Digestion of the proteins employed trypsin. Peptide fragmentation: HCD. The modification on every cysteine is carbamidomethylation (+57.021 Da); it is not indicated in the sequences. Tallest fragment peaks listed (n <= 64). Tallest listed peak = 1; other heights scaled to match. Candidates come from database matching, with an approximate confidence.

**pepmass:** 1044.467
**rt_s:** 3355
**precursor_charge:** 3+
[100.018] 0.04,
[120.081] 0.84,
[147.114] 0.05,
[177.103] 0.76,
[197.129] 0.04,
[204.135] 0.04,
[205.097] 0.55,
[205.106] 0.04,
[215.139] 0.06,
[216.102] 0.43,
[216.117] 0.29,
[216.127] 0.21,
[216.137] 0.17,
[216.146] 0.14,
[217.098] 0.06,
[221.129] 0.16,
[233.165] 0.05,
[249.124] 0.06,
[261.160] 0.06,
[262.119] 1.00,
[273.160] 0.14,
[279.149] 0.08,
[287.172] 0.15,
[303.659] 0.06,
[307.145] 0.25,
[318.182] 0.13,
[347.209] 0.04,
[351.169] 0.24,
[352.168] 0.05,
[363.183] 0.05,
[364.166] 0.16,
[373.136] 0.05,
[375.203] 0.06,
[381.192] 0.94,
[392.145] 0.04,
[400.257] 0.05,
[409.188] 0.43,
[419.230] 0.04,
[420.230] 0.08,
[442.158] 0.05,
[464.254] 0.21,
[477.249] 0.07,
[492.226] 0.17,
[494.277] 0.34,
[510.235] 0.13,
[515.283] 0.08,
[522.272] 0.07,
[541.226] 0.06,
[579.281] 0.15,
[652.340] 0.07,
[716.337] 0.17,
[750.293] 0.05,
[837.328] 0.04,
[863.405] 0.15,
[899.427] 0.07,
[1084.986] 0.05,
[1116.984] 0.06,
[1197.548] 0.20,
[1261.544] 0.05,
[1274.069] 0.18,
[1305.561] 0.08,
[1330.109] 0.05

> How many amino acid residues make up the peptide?
27 residues.

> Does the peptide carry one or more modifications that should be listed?
Yes. Modification(s): oxidation on M19 and oxidation on M25.

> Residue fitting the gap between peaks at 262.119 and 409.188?
Peak-to-peak difference 147.069; matches phenylalanine (F), residue mass 147.068.

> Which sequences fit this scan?
1. GFGFITFEDEQSVDQAVNM[Oxidation]HFHDIM[Oxidation]GK | secure, 99%

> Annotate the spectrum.
120.081 immonium F
147.114 y1
177.103 a2
197.129 int(IT-H2O)
204.135 y2
205.097 b2
215.139 int(IT)
221.129 int(TF-CO)
233.165 int(FI-CO)
249.124 int(TF)
261.160 int(FI)
262.119 b3
287.172 y3-CH4SO
318.182 int(GFI)
351.169 y3
352.168 int(FGF)
373.136 int(DEQ)
381.192 a4
392.145 int(FED)
400.257 y4-CH4SO
409.188 b4
419.230 int(GFIT)
464.254 y4
492.226 y8-NH3^2
494.277 a5
515.283 y5-CH4SO
522.272 b5
579.281 y5
652.340 y6-CH4SO
716.337 y6
863.405 y7
899.427 b8
1084.986 y19-CH4SO^2
1116.984 y19^2
1197.548 y10-CH4SO
1261.544 y10
1305.561 y22^2

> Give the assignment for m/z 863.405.
At m/z 863.405 the ion is y7, which denotes the last 7 residues (FHDIMGK), charge 1+.